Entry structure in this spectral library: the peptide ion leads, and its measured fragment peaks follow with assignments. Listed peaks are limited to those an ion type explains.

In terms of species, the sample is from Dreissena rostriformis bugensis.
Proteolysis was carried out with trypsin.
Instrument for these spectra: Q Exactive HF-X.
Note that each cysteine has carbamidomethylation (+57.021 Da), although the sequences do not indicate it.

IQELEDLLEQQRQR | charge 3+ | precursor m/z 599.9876
101.071; 13% = immonium Q
102.055; 13% = immonium E
175.119; 48% = y1
225.123; 18% = b2-NH3
242.150; 31% = b2
358.161; 9% = internal-LED
371.192; 9% = b3
527.290; 9% = y8-NH3++
535.806; 54% = y8++
593.321; 28% = y9++
657.840; 39% = y10++
698.370; 10% = y5-NH3
714.383; 44% = y11++
769.900; 27% = y12-H2O++
778.904; 100% = y12++
827.419; 14% = y6-NH3
833.929; 13% = y13-H2O++
834.423; 49% = y13-NH3++
842.935; 25% = y13++
843.431; 33% = y13++ isotope
939.506; 15% = y7-H2O
Probability correct: 0.99

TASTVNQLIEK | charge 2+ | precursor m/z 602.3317
101.071; 21% = immonium Q
129.102; 40% = y1-H2O
130.086; 15% = y1-NH3
145.097; 100% = a2
147.113; 27% = y1
173.092; 66% = b2
242.114; 10% = b3-H2O
258.145; 19% = y2-H2O
276.158; 14% = y2
343.162; 11% = b4-H2O
356.193; 17% = internal-NQL
389.238; 16% = y3
502.322; 12% = y4
744.426; 41% = y6
843.492; 24% = y7
944.539; 10% = y8
1031.573; 32% = y9
Probability correct: 0.99

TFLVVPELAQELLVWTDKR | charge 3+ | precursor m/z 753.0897
101.071; 5% = immonium Q
120.081; 13% = immonium F
175.119; 13% = y1
185.165; 15% = internal-LV-CO
197.128; 3% = internal-VP
199.107; 11% = internal-PE-CO
213.159; 26% = internal-LV
221.129; 100% = a2
227.103; 33% = internal-PE
249.123; 89% = b2
261.160; 9% = internal-FL
303.214; 44% = y2
326.172; 5% = internal-VPE
340.186; 26% = internal-PEL
362.207; 56% = b3
411.223; 11% = internal-PELA
418.243; 4% = y3
433.280; 5% = a4
439.258; 4% = internal-VPEL
442.226; 4% = internal-ELAQ
461.276; 15% = b4
519.287; 9% = y4
539.283; 8% = internal-PELAQ
668.322; 9% = internal-PELAQE
679.878; 5% = y11++
705.366; 30% = y5
736.414; 8% = y12++
804.435; 23% = y6
849.466; 53% = y14++
898.999; 13% = y15++
917.516; 26% = y7
1030.603; 19% = y8
1159.648; 21% = y9
1287.706; 15% = y10
1358.736; 17% = y11
1471.814; 8% = y12
1600.856; 3% = y13
1697.924; 5% = y14
Probability correct: 0.99

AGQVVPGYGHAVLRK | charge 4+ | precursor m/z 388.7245
101.071; 46% = a2
110.072; 25% = immonium H
127.087; 7% = internal-PG-CO
129.066; 19% = b2
129.102; 32% = y1-H2O
130.087; 7% = y1-NH3
136.076; 38% = immonium Y
147.113; 11% = y1
155.081; 24% = internal-PG
167.093; 6% = internal-GH-CO
186.088; 16% = internal-GQ
195.088; 8% = internal-GH
200.140; 6% = y3-NH3++
229.130; 9% = a3
257.124; 100% = b3
285.156; 5% = internal-GQV
303.215; 6% = y2
318.144; 6% = internal-PGY
328.198; 23% = a4
356.191; 32% = b4
362.235; 14% = y6++
366.545; 10% = y10+++
375.167; 7% = internal-PGYG
390.745; 14% = y7++
416.298; 12% = y3
472.278; 11% = y8++
500.788; 30% = y9++
512.221; 7% = internal-PGYGH
515.366; 23% = y4
549.314; 48% = y10++
586.403; 42% = y5
723.462; 15% = y6
780.484; 24% = y7
943.549; 6% = y8
1000.564; 15% = y9
Probability correct: 0.99

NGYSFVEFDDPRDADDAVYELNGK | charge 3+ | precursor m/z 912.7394
120.081; 29% = immonium F
129.102; 18% = y1-H2O
136.076; 84% = immonium Y
144.076; 14% = a2
147.113; 10% = y1
172.072; 38% = b2
204.135; 21% = y2
213.087; 22% = internal-DP
235.108; 20% = internal-SF
301.150; 10% = y3-NH3
318.109; 13% = b3-NH3
318.177; 30% = y3
335.135; 47% = b3
404.155; 13% = b4-H2O
431.261; 20% = y4
560.300; 16% = y5
670.280; 15% = internal-PRDADD
723.358; 15% = y6
773.364; 13% = y14-NH3++
781.876; 100% = y14++
893.472; 13% = y8
970.440; 11% = y17++
1008.484; 10% = y9
1009.492; 11% = y9 isotope
1034.961; 14% = y18++
1084.488; 17% = y19++
1158.009; 11% = y20++
1201.540; 10% = y21++
1202.037; 21% = y21++ isotope
Probability correct: 0.99

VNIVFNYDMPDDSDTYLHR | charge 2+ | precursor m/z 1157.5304
175.119; 16% = y1
197.092; 6% = b2-NH3
200.138; 8% = internal-NI-CO
214.119; 100% = b2
228.134; 6% = internal-NI
262.118; 11% = internal-FN
299.208; 11% = a3
312.178; 15% = y2
327.203; 93% = b3
361.185; 13% = internal-VFN
393.143; 6% = internal-NYD
398.275; 7% = a4
425.259; 12% = y3
426.271; 15% = b4
474.269; 14% = internal-NIVF
540.211; 6% = internal-FNYD
689.376; 29% = y5
850.441; 5% = b7
891.430; 24% = y7
1006.452; 17% = y8
1121.479; 7% = y9
1218.539; 74% = y10
1349.578; 26% = y11
1447.593; 7% = y12-NH3
1464.599; 22% = y12
1627.669; 11% = y13
Probability correct: 0.99